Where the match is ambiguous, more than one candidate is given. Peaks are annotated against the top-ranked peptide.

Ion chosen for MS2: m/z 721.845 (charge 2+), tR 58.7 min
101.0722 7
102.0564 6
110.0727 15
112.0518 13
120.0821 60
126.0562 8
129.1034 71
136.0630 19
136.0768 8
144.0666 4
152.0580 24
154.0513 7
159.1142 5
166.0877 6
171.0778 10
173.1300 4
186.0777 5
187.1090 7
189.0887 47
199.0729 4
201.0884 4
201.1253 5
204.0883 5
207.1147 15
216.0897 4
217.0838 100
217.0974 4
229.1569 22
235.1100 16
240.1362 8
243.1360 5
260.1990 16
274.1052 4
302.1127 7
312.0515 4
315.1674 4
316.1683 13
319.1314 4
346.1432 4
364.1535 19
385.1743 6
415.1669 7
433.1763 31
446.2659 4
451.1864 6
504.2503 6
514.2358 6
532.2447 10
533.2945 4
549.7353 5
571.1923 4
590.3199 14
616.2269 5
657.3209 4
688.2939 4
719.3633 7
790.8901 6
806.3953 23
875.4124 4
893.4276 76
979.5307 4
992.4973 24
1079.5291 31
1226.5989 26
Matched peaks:
217.0838,b2
893.4276,y9
120.0821,imm. F
189.0887,a2
1079.5291,y11
433.1763,b4-H2O
1226.5989,y12
992.4973,y10
806.3953,y8
364.1535,b3
235.1100,internal-FS
260.1990,y2
207.1147,internal-FS-CO
590.3199,y6
532.2447,b5-H2O
719.3633,y7
187.1090,internal-SV
102.0564,imm. E
451.1864,b4
159.1142,internal-SV-CO
446.2659,y4
217.0974,internal-FS-H2O
533.2945,y5
274.1052,internal-SEG
875.4124,y9-H2O
199.0729,b2-H2O
346.1432,b3-H2O
315.1674,internal-GEK
Peptide candidates:
#1 SEFSVSSEGSGEKL (0.99)
Elemental formula: C60H95N15O26 | Calculated mass: 1441.6573 Da | Intensity explained: 63% | Backbone bonds with an ion: 10 of 13 | Species: Homo sapiens

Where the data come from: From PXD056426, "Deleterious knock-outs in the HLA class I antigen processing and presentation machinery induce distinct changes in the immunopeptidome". The sample comes from Homo sapiens. HLA-I complexes immunoprecipitated with cross-linked W6/32 antibody from 10^8 cells, C18 desalting, iRT spike-in; Easy-nLC 1200 with 450 mm C18 column, 120 min gradient, Q Exactive HF-X, DDA Top20 and DIA. Sample conditions: strain: HAP1; material: cultured cells; extract: HLA class I immunopeptides (W6/32 immunoprecipitation). Protease: none. The experiment used HCD for fragmentation.